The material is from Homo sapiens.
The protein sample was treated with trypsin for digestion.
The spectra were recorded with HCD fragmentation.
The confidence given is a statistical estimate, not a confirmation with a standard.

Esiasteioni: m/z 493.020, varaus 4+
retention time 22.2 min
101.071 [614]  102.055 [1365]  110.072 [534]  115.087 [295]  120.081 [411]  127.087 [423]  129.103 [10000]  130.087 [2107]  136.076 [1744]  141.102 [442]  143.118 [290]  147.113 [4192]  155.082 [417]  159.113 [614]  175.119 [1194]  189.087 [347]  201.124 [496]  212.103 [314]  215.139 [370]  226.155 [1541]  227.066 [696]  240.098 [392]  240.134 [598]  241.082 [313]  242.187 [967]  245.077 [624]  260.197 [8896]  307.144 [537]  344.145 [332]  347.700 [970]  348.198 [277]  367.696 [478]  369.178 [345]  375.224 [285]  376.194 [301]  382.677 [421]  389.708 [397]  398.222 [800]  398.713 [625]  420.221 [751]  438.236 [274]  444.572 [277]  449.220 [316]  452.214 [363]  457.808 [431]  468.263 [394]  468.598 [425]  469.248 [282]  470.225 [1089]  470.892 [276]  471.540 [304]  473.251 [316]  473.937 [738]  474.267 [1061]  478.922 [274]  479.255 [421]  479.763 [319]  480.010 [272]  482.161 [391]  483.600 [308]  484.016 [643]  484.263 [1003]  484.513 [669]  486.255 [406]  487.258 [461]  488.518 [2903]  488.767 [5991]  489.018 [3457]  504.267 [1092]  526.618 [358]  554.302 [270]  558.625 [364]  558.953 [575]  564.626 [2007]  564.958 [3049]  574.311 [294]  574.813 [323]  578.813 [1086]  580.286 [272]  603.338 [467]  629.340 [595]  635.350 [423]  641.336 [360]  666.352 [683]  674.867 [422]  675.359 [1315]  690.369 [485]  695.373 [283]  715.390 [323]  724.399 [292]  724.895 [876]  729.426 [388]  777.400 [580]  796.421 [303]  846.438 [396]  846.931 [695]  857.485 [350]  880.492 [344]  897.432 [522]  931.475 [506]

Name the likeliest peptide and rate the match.
QEKTPKTPKGPSSVEDIK
Probability correct: 99%
Other possibilities: nothing close

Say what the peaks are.
ion	m/z
a1	101.071
imm. E	102.055
int(GP-CO)	127.087
y1-H2O	129.103
y1-NH3	130.087
y1	147.113
int(GP)	155.082
int(PK)	226.155
int(ED-H2O)	227.066
b2-H2O	240.098
b2-NH3	241.082
y2-H2O	242.187
int(ED)	245.077
y2	260.197
int(VED)	344.145
b6-H2O++	347.700
b3-NH3	369.178
y3	375.224
b7-NH3++	398.713
b4-NH3	470.225
y4-H2O	486.255
precursor-H2O++++	488.518
precursor-NH3++++	488.767
precursor-NH3++++ iso1	489.018
y4	504.267
y11++	578.813
y5	603.338
y12++	629.340
b13-H2O++	674.867
b13-NH3++	675.359
y6	690.369
b6-NH3	695.373
b14-H2O++	724.399
b14-NH3++	724.895
y7	777.400
b7-NH3	796.421
b16-H2O++	846.438
b16-NH3++	846.931
y9	931.475

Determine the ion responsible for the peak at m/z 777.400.
The peak at m/z 777.400 is the ion y7, which here means the last 7 residues (SSVEDIK), charge 1+.

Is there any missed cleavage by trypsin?
After K3, K6 and K9; 3 in total.

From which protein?
Nucleophosmin (NPM1, P06748), residues 231 to 248.